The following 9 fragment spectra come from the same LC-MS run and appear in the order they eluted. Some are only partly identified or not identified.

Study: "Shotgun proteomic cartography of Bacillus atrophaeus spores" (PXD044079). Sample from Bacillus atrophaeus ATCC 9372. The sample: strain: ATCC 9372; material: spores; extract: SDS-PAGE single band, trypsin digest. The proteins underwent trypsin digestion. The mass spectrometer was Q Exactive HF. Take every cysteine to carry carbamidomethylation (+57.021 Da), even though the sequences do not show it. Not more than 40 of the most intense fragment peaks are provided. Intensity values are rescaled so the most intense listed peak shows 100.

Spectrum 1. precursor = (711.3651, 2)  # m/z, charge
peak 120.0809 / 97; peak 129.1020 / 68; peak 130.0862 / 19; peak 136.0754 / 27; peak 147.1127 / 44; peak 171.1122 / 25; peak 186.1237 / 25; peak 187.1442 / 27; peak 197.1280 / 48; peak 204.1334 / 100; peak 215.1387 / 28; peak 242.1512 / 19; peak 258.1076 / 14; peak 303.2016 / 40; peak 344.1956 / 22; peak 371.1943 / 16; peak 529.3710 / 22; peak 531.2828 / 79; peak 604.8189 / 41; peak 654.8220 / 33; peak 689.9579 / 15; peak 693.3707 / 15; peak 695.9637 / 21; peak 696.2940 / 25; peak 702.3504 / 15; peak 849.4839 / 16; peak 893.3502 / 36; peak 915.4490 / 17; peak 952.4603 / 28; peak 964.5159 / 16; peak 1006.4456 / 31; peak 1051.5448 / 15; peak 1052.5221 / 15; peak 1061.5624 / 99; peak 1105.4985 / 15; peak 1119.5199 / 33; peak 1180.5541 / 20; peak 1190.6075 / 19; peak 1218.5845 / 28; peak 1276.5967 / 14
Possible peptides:
1. IGAEVNDGDLLVGK with a sodium ion in place of a proton (+21.982 Da); the site is not settled (prob. 90%)
Identified fragments: 204.13 y2, 129.10 y1-H2O, 147.11 y1, 303.20 y3, 893.35 b9, 654.82 y13++, 1119.52 b11, 1006.45 b10, 952.46 y9, 1218.58 b12, 186.12 y2-H2O, 171.11 b2, 529.37 y5, 242.15 b3, 130.09 y1-NH3, 371.19 b4, 1051.54 y10, 702.35 p-H2O++, 258.11 int. GAE

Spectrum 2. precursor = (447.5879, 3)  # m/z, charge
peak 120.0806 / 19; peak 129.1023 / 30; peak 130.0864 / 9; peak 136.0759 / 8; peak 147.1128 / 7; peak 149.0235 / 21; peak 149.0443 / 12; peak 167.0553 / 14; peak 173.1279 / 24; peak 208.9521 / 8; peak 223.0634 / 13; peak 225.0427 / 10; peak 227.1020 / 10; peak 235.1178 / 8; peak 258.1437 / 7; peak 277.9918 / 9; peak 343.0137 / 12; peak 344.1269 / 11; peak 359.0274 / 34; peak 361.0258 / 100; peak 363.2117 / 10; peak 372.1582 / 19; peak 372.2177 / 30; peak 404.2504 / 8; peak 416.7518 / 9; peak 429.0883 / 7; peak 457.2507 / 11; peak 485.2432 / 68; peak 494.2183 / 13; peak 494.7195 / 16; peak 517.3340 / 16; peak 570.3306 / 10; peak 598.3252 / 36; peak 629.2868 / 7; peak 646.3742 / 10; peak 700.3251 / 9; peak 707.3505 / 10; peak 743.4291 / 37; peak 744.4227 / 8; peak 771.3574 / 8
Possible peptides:
1. M[Oxidation]LE[Dehydrated]LLPEIKEK (prob. 90%)
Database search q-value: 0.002
Identified fragments: 485.24 b4, 743.43 y6, 598.33 b5, 372.22 y6++, 129.10 y1-H2O, 372.16 b3, 517.33 y4, 457.25 a4, 570.33 a5, 363.21 y6-H2O++, 646.37 y5, 130.09 y1-NH3, 404.25 y3, 147.11 y1, 258.14 y2-H2O

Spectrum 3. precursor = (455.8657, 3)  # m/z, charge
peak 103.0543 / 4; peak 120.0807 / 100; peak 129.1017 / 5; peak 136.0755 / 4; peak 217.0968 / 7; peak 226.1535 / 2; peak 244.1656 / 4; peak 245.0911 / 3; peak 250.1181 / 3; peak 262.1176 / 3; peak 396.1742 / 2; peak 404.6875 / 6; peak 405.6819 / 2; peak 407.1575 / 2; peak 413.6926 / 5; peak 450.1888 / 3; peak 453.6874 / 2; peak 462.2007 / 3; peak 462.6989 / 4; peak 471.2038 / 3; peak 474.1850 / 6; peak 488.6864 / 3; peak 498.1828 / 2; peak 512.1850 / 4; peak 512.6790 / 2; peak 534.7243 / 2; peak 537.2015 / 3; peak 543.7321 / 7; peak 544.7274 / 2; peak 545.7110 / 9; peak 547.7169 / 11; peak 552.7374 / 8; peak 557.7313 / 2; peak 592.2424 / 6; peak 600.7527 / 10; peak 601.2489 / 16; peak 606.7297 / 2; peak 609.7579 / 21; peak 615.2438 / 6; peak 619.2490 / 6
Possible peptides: no confident match

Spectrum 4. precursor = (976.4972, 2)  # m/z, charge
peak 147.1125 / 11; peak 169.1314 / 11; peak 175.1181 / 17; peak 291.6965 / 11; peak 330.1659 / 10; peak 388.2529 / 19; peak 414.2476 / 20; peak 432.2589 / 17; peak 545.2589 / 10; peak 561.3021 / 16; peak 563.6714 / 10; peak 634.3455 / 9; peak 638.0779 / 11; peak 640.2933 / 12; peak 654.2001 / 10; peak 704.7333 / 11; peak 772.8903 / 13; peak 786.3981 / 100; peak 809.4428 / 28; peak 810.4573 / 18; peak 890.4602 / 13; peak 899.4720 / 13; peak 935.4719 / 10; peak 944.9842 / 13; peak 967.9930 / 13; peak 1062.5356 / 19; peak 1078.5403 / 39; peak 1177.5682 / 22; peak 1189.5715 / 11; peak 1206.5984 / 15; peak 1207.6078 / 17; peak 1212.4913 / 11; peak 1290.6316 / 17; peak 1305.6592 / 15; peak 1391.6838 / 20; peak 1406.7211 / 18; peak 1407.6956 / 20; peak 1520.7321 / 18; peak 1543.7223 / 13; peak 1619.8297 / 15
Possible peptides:
1. M[Oxidation]FIHTVQPGDSLFSISR with an M+1 precursor (prob. 90%)
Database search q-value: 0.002
Identified fragments: 1078.54 y10, 809.44 y7, 1406.72 y13, 1207.61 y11 iso1, 175.12 y1, 1206.60 y11, 1305.66 y12, 1189.57 y11-NH3, 545.26 b4
Looks chimeric with: GFKVETLDYLPGDEAGIK, 2+, precursor 976.50. Ions: 147.11 y1, 388.25 y4, 432.26 b4, 899.47 y9, 1062.54 y10, 1177.57 y11, 1391.68 y13, 1520.73 y14

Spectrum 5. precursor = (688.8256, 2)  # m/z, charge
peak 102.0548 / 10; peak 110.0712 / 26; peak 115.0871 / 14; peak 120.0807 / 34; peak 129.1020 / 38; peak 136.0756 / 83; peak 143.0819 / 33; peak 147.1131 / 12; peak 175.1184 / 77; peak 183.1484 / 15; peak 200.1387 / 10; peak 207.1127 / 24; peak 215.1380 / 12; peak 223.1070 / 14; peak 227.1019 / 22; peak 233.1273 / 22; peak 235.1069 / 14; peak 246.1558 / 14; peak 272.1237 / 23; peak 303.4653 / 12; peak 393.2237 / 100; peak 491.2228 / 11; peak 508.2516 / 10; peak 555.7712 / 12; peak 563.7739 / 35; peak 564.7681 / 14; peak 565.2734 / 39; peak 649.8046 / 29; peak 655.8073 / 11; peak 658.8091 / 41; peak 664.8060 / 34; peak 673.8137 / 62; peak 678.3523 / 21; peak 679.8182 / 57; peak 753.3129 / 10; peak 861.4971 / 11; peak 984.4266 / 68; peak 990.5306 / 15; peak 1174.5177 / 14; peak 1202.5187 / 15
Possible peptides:
1. YSPISELGDFAR plus a sodium ion in place of a proton (+21.982 Da), site not determined (prob. 90%)
Identified fragments: 393.22 y3, 136.08 immonium Y, 175.12 y1, 984.43 b9, 679.82 p-H2O++, 565.27 y5, 563.77 y10++, 120.08 immonium F, 678.35 y6, 1202.52 b11, 246.16 y2, 223.11 a2, 491.22 y4-NH3, 508.25 y4

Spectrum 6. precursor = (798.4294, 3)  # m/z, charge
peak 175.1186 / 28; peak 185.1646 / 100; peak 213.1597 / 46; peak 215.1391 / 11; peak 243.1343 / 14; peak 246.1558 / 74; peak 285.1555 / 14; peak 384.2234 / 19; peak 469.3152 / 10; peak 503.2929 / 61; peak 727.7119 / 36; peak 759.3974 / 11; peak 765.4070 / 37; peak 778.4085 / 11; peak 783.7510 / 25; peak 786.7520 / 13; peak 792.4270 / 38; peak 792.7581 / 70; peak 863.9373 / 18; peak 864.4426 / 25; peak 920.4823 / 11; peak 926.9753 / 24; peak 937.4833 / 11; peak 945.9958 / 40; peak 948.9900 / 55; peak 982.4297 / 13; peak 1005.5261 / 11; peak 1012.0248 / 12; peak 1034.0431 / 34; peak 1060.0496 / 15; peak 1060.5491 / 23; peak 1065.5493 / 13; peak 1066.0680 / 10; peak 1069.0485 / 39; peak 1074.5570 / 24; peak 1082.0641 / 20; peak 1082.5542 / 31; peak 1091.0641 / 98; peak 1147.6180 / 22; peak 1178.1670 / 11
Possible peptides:
1. VLNGLGIAILSTSQGVLTDKEAR + a calcium ion in place of two protons (+37.947 Da) (site open) (prob. 40%)
Identified fragments: 185.16 a2, 1091.06 y21++, 246.16 y2, 792.76 p-NH3+++, 503.29 y4, 948.99 y18++, 213.16 b2, 792.43 p-H2O+++, 765.41 y22+++, 727.71 y21+++, 1034.04 y20++, 1082.55 y21-NH3++, 175.12 y1, 864.44 y16++ iso1, 1074.56 b21++, 1147.62 y22++, 1082.06 y21-H2O++, 384.22 b4, 863.94 y16++, 285.16 int. LNG, 1065.55 b21-H2O++, 920.48 y17++, 215.14 int. LT, 1005.53 y19++

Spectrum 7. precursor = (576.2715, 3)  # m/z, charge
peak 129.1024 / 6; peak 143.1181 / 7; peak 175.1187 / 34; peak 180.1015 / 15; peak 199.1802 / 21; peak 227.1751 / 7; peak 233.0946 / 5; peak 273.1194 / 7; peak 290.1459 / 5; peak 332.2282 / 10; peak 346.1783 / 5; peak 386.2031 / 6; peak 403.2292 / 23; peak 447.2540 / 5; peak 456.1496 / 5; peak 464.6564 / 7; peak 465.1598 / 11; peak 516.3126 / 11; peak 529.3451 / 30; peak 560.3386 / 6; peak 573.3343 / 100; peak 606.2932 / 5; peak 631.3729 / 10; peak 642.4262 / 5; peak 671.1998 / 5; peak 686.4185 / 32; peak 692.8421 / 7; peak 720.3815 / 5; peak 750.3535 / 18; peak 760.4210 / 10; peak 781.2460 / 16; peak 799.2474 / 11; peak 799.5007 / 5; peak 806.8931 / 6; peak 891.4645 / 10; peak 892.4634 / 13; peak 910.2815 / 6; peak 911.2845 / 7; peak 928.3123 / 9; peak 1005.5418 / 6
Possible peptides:
1. QFVQDQELLGILDR plus an iron(III) ion in place of three protons (+52.911 Da), site not determined (prob. 90%)
Identified fragments: 573.33 y5, 175.12 y1, 686.42 y6, 403.23 y3, 199.18 int. LL-CO, 781.25 b6-H2O, 516.31 y4, 227.18 int. LL, 911.28 b7-H2O iso1, 273.12 y2-NH3, 386.20 y3-NH3, 910.28 b7-H2O, 799.50 y7, 671.20 b5, 290.15 y2

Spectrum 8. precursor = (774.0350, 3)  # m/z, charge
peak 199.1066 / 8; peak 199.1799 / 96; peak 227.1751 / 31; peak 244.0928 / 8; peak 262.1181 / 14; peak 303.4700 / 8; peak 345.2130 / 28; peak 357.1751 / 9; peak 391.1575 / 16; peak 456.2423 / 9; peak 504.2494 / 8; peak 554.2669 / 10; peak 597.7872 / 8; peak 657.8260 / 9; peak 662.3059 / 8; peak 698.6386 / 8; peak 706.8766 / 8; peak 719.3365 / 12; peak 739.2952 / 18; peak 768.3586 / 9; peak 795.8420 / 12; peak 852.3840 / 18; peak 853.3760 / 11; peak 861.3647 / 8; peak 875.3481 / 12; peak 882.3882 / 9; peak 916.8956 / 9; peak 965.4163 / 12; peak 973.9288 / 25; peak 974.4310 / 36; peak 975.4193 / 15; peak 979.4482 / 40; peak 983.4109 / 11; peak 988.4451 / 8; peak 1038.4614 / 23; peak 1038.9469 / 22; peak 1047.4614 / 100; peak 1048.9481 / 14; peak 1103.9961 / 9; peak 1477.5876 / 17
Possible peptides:
1. LIFNEILPESFPYMNEPTK plus a calcium ion in place of two protons (+37.947 Da), site not determined (prob. 90%)
Identified fragments: 1047.46 y17++, 199.18 a2, 979.45 y8, 974.43 y16++ iso1, 227.18 b2, 345.21 y3, 973.93 y16++, 1038.46 y17-H2O++, 1038.95 y17-NH3++, 852.38 y14++, 739.30 y12++, 1477.59 y12, 391.16 int. FNE, 262.12 int. FN, 965.42 y16-NH3++, 795.84 y13++, 719.34 y6, 357.18 int. NEI, 456.24 y4-H2O, 1104.00 y18++, 916.90 y15++, 882.39 y7, 768.36 p-NH3+++, 698.64 y17+++, 244.09 int. NE, 199.11 int. PT

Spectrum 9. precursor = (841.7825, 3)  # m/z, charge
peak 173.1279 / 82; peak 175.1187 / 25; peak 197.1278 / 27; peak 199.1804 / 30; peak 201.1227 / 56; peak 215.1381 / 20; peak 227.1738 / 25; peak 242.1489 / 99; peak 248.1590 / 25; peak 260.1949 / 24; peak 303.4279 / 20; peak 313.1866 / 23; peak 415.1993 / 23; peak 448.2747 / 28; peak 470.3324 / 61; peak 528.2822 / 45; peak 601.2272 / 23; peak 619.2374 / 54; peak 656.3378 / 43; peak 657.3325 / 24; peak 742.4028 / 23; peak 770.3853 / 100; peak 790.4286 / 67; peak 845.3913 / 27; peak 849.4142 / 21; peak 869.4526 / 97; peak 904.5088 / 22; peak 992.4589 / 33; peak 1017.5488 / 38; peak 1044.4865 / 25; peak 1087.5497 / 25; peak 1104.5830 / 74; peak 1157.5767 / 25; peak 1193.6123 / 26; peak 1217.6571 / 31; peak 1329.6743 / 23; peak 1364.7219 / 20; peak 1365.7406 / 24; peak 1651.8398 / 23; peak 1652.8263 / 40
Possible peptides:
1. GAIAPGYDADLLFISNIENVSITK with an M+2 precursor (prob. 90%)
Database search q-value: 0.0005
Identified fragments: 242.15 b3, 1104.58 y10, 790.43 y7, 1017.55 y9, 1217.66 y11, 448.27 y4, 248.16 y2, 1044.49 b11, 1157.58 b12, 1087.55 y10-NH3, 313.19 b4, 1364.72 y12